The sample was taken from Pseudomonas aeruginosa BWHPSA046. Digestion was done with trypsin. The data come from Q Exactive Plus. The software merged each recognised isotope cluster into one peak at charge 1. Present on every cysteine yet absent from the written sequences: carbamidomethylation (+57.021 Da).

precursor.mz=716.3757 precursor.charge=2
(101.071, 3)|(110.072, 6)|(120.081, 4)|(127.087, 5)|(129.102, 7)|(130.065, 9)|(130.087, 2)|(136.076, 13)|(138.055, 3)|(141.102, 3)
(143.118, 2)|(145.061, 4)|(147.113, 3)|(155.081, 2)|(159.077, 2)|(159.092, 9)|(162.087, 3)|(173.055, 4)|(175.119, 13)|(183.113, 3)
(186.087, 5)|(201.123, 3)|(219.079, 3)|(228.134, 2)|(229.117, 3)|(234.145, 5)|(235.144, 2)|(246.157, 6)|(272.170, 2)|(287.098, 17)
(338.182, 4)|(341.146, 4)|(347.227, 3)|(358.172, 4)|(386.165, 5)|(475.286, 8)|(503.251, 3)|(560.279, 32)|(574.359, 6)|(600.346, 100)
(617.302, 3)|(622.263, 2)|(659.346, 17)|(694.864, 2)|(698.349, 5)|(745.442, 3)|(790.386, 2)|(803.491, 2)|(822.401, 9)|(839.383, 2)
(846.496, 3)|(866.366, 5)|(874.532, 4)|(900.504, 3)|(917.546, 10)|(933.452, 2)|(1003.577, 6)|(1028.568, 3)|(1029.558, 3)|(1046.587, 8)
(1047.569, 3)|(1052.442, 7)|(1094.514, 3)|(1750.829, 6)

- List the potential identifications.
  DGNVEATK[Carbamyl]VGALSK - 0.90

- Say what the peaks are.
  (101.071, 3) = none|(110.072, 6) = none|(120.081, 4) = none|(127.087, 5) = none|(129.102, 7) = y1-H2O|(130.065, 9) = none|(130.087, 2) = y1-NH3|(136.076, 13) = none|(138.055, 3) = none|(141.102, 3) = none
(143.118, 2) = none|(145.061, 4) = a2|(147.113, 3) = y1|(155.081, 2) = none|(159.077, 2) = none|(159.092, 9) = none|(162.087, 3) = none|(173.055, 4) = b2|(175.119, 13) = none|(183.113, 3) = none
(186.087, 5) = none|(201.123, 3) = none|(219.079, 3) = none|(228.134, 2) = internal VGA|(229.117, 3) = none|(234.145, 5) = y2|(235.144, 2) = none|(246.157, 6) = none|(272.170, 2) = none|(287.098, 17) = b3
(338.182, 4) = none|(341.146, 4) = none|(347.227, 3) = y3|(358.172, 4) = a4|(386.165, 5) = b4|(475.286, 8) = y5|(503.251, 3) = none|(560.279, 32) = none|(574.359, 6) = y6|(600.346, 100) = none
(617.302, 3) = none|(622.263, 2) = none|(659.346, 17) = none|(694.864, 2) = none|(698.349, 5) = none|(745.442, 3) = y7|(790.386, 2) = none|(803.491, 2) = none|(822.401, 9) = none|(839.383, 2) = none
(846.496, 3) = y8|(866.366, 5) = none|(874.532, 4) = none|(900.504, 3) = y9-NH3|(917.546, 10) = y9|(933.452, 2) = none|(1003.577, 6) = none|(1028.568, 3) = y10-H2O|(1029.558, 3) = y10-NH3|(1046.587, 8) = y10
(1047.569, 3) = none|(1052.442, 7) = none|(1094.514, 3) = none|(1750.829, 6) = none

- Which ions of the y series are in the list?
  y1, y2, y3, y5, y6, y7, y8, y9 and y10.

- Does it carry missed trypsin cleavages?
  None were missed.

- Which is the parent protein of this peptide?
  Thioredoxin (trxA, Q9X2T1), residues 84 to 97.

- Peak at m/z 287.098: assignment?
  m/z 287.098 represents b3, namely the first 3 residues (DGN), charge 1+.